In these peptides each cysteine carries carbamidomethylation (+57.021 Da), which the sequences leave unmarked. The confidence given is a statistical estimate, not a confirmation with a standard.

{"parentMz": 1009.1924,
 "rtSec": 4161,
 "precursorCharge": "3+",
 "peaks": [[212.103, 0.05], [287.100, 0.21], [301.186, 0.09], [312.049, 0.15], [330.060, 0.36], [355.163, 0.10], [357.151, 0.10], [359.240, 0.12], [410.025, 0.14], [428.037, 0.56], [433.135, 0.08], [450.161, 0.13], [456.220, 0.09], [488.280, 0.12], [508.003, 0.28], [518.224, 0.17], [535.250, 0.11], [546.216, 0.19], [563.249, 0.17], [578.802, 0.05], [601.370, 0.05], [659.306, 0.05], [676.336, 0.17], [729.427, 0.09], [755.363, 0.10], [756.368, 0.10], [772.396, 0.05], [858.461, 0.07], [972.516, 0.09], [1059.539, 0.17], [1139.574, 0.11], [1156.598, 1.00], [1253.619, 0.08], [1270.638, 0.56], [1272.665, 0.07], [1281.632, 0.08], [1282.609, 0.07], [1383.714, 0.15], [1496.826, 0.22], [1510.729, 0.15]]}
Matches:
  NGDYLILDAVNNQVLINPSNEQIEALR [high, 99%]
Formula: C131H213N37O45
Calculated mass: 3024.5516 Da
Error: +1.2 ppm
Matched intensity: 65%
Residues whose order the peaks leave open: N1-D3, L7-V14, A25-R27
Peak assignments:
- 212.103: internal-NP
- 287.100: b3+
- 301.186: y5++
- 357.151: internal-NNQ
- 359.240: y3+
- 433.135: b4-NH3+
- 450.161: b4+
- 456.220: internal-VNNQ
- 488.280: y4+
- 535.250: a5+
- 546.216: b5-NH3+
- 563.249: b5+
- 578.802: y10++
- 601.370: y5+
- 659.306: b6-NH3+
- 676.336: b6+
- 729.427: y6+
- 772.396: b7-NH3+
- 858.461: y7+
- 972.516: y8+
- 1059.539: y9+
- 1139.574: y10-NH3+
- 1156.598: y10+
- 1253.619: y11-NH3+
- 1270.638: y11+
- 1383.714: y12+
- 1496.826: y13+

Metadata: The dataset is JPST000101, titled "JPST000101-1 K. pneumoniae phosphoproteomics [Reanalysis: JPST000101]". The sample derives from Klebsiella pneumoniae. The sample: extract: phosphopeptide enrichment. The enzyme used for digestion was trypsin. Run on TripleTOF 5600.